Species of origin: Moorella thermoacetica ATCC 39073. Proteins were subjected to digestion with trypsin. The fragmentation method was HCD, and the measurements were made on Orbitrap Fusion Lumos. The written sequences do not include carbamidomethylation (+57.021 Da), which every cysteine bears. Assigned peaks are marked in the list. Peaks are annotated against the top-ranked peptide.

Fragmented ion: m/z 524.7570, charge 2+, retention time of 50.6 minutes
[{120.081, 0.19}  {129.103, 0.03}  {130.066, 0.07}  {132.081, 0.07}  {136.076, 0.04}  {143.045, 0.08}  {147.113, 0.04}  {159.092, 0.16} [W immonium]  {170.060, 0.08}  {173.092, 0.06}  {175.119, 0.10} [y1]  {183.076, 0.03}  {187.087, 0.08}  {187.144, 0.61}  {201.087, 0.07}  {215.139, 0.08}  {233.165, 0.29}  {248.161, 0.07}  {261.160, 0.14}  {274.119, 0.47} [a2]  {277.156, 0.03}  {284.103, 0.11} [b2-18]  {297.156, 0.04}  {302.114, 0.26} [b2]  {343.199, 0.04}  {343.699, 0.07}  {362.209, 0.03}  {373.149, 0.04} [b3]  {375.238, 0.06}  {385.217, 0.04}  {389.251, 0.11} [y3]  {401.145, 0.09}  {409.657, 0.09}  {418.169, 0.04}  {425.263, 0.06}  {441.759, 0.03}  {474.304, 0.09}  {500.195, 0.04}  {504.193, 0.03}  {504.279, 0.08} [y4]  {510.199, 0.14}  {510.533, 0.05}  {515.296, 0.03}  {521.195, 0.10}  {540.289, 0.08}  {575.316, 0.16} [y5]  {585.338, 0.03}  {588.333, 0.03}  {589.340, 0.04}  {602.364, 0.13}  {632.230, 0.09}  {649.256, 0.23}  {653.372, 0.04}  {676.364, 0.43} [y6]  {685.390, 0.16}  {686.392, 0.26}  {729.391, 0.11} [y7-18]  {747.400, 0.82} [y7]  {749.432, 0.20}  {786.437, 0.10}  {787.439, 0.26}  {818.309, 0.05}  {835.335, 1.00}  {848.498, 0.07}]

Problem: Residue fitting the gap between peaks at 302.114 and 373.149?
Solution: The separation is 71.035, consistent with alanine (A) at residue mass 71.037.

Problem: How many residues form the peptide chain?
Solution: Residues: 9.

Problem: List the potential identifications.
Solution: DWATADTIR
Reliability: 0.99
Another precursor seems to contribute: FLTPAQLEK, 2+, precursor 523.80. Ions: 147.113 -> y1, 261.160 -> b2, 362.209 -> b3, 588.333 -> y5, 685.390 -> y6, 786.437 -> y7